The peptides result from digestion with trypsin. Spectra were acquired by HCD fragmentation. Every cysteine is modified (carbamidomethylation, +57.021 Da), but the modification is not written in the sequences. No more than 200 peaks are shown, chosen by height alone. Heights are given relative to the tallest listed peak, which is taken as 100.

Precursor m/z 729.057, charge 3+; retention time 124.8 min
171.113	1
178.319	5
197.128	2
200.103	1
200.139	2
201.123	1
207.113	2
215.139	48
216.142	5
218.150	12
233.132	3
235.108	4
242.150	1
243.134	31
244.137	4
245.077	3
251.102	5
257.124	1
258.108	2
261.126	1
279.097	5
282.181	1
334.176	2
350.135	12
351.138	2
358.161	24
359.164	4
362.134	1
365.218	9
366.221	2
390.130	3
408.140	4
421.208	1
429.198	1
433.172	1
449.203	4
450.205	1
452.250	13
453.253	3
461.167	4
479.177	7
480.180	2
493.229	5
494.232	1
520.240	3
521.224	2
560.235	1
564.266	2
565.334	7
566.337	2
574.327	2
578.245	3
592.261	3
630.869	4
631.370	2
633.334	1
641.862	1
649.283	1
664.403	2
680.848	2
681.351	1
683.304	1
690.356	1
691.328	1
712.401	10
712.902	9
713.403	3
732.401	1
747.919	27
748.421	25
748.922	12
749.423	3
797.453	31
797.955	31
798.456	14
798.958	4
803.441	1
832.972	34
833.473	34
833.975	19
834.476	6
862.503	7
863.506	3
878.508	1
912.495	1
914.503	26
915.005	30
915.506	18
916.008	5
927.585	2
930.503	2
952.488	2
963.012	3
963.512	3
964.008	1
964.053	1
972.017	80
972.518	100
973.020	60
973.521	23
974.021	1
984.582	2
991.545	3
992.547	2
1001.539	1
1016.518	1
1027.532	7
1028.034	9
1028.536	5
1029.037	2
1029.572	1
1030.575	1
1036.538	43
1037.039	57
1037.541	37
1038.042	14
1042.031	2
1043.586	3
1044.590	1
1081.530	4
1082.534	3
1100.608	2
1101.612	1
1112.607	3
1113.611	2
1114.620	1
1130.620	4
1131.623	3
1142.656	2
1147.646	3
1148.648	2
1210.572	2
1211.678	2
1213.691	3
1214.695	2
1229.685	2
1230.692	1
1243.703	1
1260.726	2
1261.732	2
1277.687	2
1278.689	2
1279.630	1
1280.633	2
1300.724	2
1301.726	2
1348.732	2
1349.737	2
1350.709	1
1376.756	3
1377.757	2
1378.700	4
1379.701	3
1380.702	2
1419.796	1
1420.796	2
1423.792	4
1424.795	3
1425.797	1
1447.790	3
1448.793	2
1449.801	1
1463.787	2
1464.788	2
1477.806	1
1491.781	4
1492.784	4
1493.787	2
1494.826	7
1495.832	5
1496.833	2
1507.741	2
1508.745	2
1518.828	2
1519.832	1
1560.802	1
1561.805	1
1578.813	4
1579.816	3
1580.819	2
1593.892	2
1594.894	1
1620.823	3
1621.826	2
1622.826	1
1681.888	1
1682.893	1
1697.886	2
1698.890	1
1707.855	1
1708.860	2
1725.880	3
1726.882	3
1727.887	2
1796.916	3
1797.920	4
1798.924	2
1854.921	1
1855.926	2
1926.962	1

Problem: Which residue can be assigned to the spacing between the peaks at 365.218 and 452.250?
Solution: They sit 87.032 apart, and that matches serine (S) (residue mass 87.032).

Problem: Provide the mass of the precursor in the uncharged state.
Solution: Neutral mass: 2184.149 Da; formula: (m/z − 1.00728) × 3.

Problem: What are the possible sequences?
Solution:
1. IEDYAVAYLREPTVLSFAK	99%

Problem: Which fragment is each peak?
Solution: y2 at 218.15, y3 at 365.22, y4 at 452.25, y5 at 565.33, y6 at 664.40, y8 at 862.50, y9 at 991.55, y10 at 1147.65, y10(2+) at 574.33, y11 at 1260.73, y11(2+) at 630.87, y12 at 1423.79, y12(2+) at 712.40, y13 at 1494.83, y13(2+) at 747.92, y14 at 1593.89, y14(2+) at 797.45, y15(2+) at 832.97, y16(2+) at 914.50, y17(2+) at 972.02, y18(2+) at 1036.54, b2 at 243.13, b3 at 358.16, b4 at 521.22, b5 at 592.26, b6 at 691.33, b14 at 1620.82, y2-18 at 200.14, y2-17 at 201.12, y10-17 at 1130.62, y11-17 at 1243.70, y13-17 at 1477.81, y17-18(2+) at 963.01, y18-18(2+) at 1027.53, a2 at 215.14, a4 at 493.23, a5 at 564.27, int. AV at 171.11, int. YA-28 at 207.11, int. YA at 235.11, int. AVA at 242.15, int. ED at 245.08, int. DY-28 at 251.10, int. DY at 279.10, int. YAV at 334.18, int. DYA at 350.14, int. EDY-18 at 390.13, int. EDY at 408.14, int. DYAV at 449.20, int. EDYA at 479.18, a2 iso1 at 216.14, b2 iso1 at 244.14, int. DYA iso1 at 351.14, b3 iso1 at 359.16, y3 iso1 at 366.22, int. DYAV iso1 at 450.21, y4 iso1 at 453.25, int. EDYA iso1 at 480.18, a4 iso1 at 494.23, y5 iso1 at 566.34, y11(2+) iso1 at 631.37, y12(2+) iso1 at 712.90, y12(2+) iso2 at 713.40, y13(2+) iso1 at 748.42, y13(2+) iso2 at 748.92, y13(2+) iso3 at 749.42, y14(2+) iso1 at 797.96, y14(2+) iso2 at 798.46, y14(2+) iso3 at 798.96, y15(2+) iso1 at 833.47, y15(2+) iso2 at 833.98, y15(2+) iso3 at 834.48, y8 iso1 at 863.51, y16(2+) iso1 at 915.01, y16(2+) iso2 at 915.51, y16(2+) iso3 at 916.01, y17-18(2+) iso1 at 963.51, y17-18(2+) iso2 at 964.01, y17(2+) iso1 at 972.52, y17(2+) iso2 at 973.02, y17(2+) iso3 at 973.52, y9 iso1 at 992.55, y18-18(2+) iso1 at 1028.03, y18-18(2+) iso2 at 1028.54, y18-18(2+) iso3 at 1029.04, y18(2+) iso1 at 1037.04, y18(2+) iso2 at 1037.54, y18(2+) iso3 at 1038.04, y10-17 iso1 at 1131.62, y10 iso1 at 1148.65, y11 iso1 at 1261.73, y12 iso1 at 1424.80, y12 iso2 at 1425.80, y13 iso1 at 1495.83, y13 iso2 at 1496.83, y14 iso1 at 1594.89, b14 iso1 at 1621.83, b14 iso2 at 1622.83